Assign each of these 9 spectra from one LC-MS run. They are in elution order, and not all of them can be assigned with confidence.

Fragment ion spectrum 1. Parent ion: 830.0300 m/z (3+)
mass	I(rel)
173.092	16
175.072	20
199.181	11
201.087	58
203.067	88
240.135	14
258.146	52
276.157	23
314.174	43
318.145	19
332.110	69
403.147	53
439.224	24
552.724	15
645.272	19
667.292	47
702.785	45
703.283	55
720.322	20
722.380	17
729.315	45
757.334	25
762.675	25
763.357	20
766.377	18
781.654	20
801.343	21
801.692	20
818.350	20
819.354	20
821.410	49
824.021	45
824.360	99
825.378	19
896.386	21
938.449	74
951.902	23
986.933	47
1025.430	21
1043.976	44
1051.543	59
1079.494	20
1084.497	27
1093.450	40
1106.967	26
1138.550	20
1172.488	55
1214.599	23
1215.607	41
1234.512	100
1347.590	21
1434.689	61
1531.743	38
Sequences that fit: no confident match

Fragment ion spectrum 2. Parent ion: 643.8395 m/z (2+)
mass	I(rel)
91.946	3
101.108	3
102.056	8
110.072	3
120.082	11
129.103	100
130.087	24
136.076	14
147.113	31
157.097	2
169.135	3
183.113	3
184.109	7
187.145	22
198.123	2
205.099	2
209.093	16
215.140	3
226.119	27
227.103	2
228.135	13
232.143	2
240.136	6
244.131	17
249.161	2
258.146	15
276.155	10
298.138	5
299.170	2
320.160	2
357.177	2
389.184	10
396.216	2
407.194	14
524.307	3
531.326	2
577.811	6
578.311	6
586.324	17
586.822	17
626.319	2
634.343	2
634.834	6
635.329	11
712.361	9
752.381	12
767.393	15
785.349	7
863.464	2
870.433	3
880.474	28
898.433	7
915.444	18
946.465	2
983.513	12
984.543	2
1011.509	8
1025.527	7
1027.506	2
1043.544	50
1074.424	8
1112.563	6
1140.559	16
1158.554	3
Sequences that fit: {"DKYINELLEK with a sodium ion in place of a proton (+21.982 Da) (unlocalised)": "90%"}
Ion assignments: y1+ at 147.11 | y2+ at 276.16 | y6+ at 767.39 | y7+ at 880.47 | y8+ at 1043.54 | y9++ at 586.32 | b2+ at 244.13 | b3+ at 407.19 | b6+ at 785.35 | b7+ at 898.43 | b8+ at 1011.51 | b9+ at 1140.56 | y1-H2O+ at 129.10 | y1-NH3+ at 130.09 | y2-H2O+ at 258.15 | y8-H2O+ at 1025.53 | y9-NH3++ at 577.81 | b2-H2O+ at 226.12 | b2-NH3+ at 227.10 | b3-H2O+ at 389.18 | a7+ at 870.43 | a9+ at 1112.56 | precursor-H2O++ at 634.83 | precursor-NH3++ at 635.33 | internal IN at 228.14 | imm K at 101.11 | imm E at 102.06 | imm Y at 136.08 | y9-NH3++ 13C at 578.31 | y9++ 13C at 586.82

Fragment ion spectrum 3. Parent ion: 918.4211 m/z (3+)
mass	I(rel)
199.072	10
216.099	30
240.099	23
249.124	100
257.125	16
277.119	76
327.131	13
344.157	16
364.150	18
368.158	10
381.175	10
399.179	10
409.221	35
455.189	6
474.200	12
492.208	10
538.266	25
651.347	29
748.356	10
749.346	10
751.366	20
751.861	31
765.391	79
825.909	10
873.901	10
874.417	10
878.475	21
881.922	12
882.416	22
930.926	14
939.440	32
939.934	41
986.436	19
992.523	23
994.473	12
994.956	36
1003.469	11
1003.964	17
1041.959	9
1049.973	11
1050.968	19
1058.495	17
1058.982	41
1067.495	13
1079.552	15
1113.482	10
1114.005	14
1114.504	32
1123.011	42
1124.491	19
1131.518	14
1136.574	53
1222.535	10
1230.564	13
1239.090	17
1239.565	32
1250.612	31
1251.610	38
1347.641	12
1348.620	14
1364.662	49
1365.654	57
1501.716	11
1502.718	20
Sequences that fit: {"FESQQQQNNFHNN[Deamidated]GSNINLESFR": "40%", "FESQQQQN[Deamidated]NFHNNGSNINLESFR": "30%", "FESQQQQNN[Deamidated]FHNNGSNINLESFR": "15%", "FESQQQQNNFHN[Deamidated]NGSNINLESFR": "5%"}
Ion assignments, assuming the first: y3+ at 409.22 | y4+ at 538.27 | y5+ at 651.35 | y6+ at 765.39 | y7+ at 878.48 | y8+ at 992.52 | y9+ at 1079.55 | y10+ at 1136.57 | y11+ at 1251.61 | y12+ at 1365.65 | y13+ at 1502.72 | y13++ at 751.86 | y15++ at 882.42 | y16++ at 939.44 | y17++ at 1003.47 | y18++ at 1067.50 | y19++ at 1131.52 | b2+ at 277.12 | b3+ at 364.15 | b4+ at 492.21 | y6-NH3+ at 748.36 | y12-H2O+ at 1347.64 | y12-NH3+ at 1348.62 | y15-NH3++ at 873.90 | y16-NH3++ at 930.93 | y17-H2O++ at 994.47 | y17-NH3++ at 994.96 | y18-H2O++ at 1058.50 | y18-NH3++ at 1058.98 | y19-NH3++ at 1123.01 | y21-NH3++ at 1230.56 | b4-H2O+ at 474.20 | a2+ at 249.12 | internal SQ at 216.10 | internal QQ at 257.13 | internal SQQ at 344.16 | internal NFH at 399.18 | y16++ 13C at 939.93 | y17++ 13C at 1003.96

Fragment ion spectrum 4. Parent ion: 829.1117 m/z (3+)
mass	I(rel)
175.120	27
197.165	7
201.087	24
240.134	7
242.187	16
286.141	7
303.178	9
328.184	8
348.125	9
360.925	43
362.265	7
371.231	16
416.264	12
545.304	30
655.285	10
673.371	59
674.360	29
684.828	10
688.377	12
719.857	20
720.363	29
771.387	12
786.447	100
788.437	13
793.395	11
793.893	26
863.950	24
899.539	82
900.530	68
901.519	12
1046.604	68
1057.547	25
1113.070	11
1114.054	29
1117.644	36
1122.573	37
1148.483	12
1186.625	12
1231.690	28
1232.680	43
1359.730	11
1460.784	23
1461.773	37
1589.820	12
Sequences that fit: {"IKESMVAHQTQN[Deamidated]AFLLQEIQR": "35%", "IKESMVAHQ[Deamidated]TQNAFLLQEIQR": "35%", "IKESMVAHQTQ[Deamidated]NAFLLQEIQR": "20%", "IKESMVAHQTQNAFLLQEIQR as its M+1 isotope": "10%"}
Ion assignments, assuming the first: y1+ at 175.12 | y2+ at 303.18 | y3+ at 416.26 | y4+ at 545.30 | y5+ at 673.37 | y6+ at 786.45 | y7+ at 899.54 | y8+ at 1046.60 | y9+ at 1117.64 | y10+ at 1232.68 | y12+ at 1461.77 | y13+ at 1589.82 | y14++ at 863.95 | y19++ at 1122.57 | y20++ at 1186.63 | b2+ at 242.19 | b3+ at 371.23 | b6+ at 688.38 | b12++ at 684.83 | b13++ at 720.36 | b14++ at 793.89 | y5-H2O++ at 328.18 | y19-NH3++ at 1114.05 | internal ESM at 348.13

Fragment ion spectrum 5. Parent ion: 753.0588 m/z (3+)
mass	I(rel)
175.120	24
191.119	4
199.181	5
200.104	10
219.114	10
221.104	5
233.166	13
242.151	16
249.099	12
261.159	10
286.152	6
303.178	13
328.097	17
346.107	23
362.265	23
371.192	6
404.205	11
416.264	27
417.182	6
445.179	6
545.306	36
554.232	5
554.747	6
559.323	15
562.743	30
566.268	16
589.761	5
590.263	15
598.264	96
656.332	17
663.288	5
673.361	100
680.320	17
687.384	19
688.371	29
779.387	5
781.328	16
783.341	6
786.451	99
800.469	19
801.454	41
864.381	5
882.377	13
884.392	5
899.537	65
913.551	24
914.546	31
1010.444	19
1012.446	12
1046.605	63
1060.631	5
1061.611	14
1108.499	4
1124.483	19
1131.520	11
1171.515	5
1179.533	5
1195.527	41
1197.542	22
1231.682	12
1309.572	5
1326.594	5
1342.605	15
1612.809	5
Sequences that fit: no peptide assigned

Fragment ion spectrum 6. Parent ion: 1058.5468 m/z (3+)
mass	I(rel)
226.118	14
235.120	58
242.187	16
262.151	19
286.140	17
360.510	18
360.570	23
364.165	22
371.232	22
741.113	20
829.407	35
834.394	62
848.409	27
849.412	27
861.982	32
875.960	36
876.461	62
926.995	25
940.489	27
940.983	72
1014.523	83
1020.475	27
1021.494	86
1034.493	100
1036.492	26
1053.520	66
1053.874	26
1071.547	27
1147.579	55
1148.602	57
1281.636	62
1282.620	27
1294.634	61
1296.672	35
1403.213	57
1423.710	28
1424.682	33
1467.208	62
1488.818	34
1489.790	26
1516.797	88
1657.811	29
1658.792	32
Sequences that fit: {"IKELESSRPVETFPHEFLWTE[Methyl]EVNSR": "20%", "IKELESSRPVETFPHEFLWTEE[Methyl]VNSR": "20%"}
Ion assignments, assuming the first: y2+ at 262.15 | y7+ at 848.41 | y8+ at 1034.49 | y9+ at 1147.58 | y10+ at 1294.63 | y11+ at 1423.71 | y13+ at 1657.81 | y13++ at 829.41 | b2+ at 242.19 | b3+ at 371.23 | b13+ at 1516.80 | b15++ at 875.96 | b16++ at 940.49 | a13+ at 1488.82 | internal PHE at 364.17 | y7+ 13C at 849.41 | b15++ 13C at 876.46

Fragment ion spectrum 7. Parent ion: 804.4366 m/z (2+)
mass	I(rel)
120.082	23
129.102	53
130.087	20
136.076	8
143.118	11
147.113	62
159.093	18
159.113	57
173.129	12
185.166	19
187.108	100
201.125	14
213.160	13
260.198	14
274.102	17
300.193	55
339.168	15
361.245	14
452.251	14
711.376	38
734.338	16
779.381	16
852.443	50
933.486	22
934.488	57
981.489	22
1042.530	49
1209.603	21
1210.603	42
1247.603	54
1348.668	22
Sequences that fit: {"SVLVDLEPGTVDTIK + a sodium ion in place of a proton (+21.982 Da) (site open)": "90%"}
Ion assignments: y1+ at 147.11 | y2+ at 260.20 | y3+ at 361.25 | y8+ at 852.44 | y9+ at 981.49 | y11+ at 1209.60 | y13++ at 711.38 | b2+ at 187.11 | b3+ at 300.19 | b12+ at 1247.60 | b13+ at 1348.67 | y1-H2O+ at 129.10 | y1-NH3+ at 130.09 | a2+ at 159.11 | internal TV-CO at 173.13 | internal VL-CO at 185.17 | internal TV at 201.13 | internal VL at 213.16

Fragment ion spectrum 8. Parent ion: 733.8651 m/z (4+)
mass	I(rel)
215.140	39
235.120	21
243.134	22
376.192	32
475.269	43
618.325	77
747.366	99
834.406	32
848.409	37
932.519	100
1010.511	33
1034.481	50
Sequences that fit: {"ELESSRPVETFPHEFLWTEE[Methyl]VNSR": "40%"}
Ion assignments: y3+ at 376.19 | y4+ at 475.27 | y5+ at 618.33 | y6+ at 747.37 | y7+ at 848.41 | y8+ at 1034.48 | b2+ at 243.13 | a2+ at 215.14 | internal PH at 235.12

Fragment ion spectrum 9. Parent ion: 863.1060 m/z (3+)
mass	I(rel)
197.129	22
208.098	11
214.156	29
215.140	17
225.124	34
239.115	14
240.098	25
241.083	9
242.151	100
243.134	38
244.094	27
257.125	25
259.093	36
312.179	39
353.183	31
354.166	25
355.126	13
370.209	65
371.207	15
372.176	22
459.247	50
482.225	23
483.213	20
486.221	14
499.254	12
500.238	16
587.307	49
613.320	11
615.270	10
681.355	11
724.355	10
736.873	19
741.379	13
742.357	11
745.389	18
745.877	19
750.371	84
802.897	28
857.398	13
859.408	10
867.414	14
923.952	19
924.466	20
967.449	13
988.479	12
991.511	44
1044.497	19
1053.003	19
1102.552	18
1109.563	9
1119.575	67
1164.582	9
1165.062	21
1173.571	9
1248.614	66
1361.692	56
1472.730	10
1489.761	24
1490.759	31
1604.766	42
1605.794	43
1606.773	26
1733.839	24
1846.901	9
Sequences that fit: {"IQQIEELEN[Deamidated]QLEQQLYQFHR": "85%", "IQQIEELENQ[Deamidated]LEQQLYQFHR": "10%"}
Monoisotopic mass: 2586.2714 Da
Ion assignments, assuming the first: y2+ at 312.18 | y3+ at 459.25 | y4+ at 587.31 | y5+ at 750.37 | y7+ at 991.51 | y8+ at 1119.58 | y9+ at 1248.61 | y10+ at 1361.69 | y10++ at 681.36 | y11+ at 1489.76 | y11++ at 745.39 | y12+ at 1604.77 | y12++ at 802.90 | y13+ at 1733.84 | y13++ at 867.41 | y14+ at 1846.90 | y14++ at 923.95 | y15++ at 988.48 | y16++ at 1053.00 | y18++ at 1173.57 | b2+ at 242.15 | b3+ at 370.21 | b6+ at 741.38 | y8-NH3+ at 1102.55 | y11-NH3+ at 1472.73 | y11-NH3++ at 736.87 | y16-NH3++ at 1044.50 | y18-H2O++ at 1164.58 | y18-NH3++ at 1165.06 | b2-NH3+ at 225.12 | b3-NH3+ at 353.18 | b6-NH3+ at 724.36 | a2+ at 214.16 | internal IE-CO at 215.14 | internal EE-H2O at 241.08 | internal IE at 243.13 | internal N[Deamidated]Q at 244.09 | internal QQ at 257.13 | internal EE at 259.09 | internal IEE-H2O at 354.17 | internal IEE at 372.18 | internal LEN[Deamidated]Q at 486.22 | internal QQIE at 499.25 | internal QIEE at 500.24 | y11+ 13C at 1490.76

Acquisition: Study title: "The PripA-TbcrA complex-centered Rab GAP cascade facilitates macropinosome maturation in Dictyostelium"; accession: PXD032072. The sample is from Dictyostelium discoideum. The study identifies the PripA-TbcrA complex acting as a Rab GAP cascade during macropinosome maturation in Dictyostelium. Proteins bound to PripA-GFP were pulled down with anti-GFP beads, separated by SDS-PAGE, and each lane was cut into three slices for LC-MS/MS. Enzyme used for proteolysis: trypsin. The fragmentation method was HCD, and the measurements were made on Q Exactive.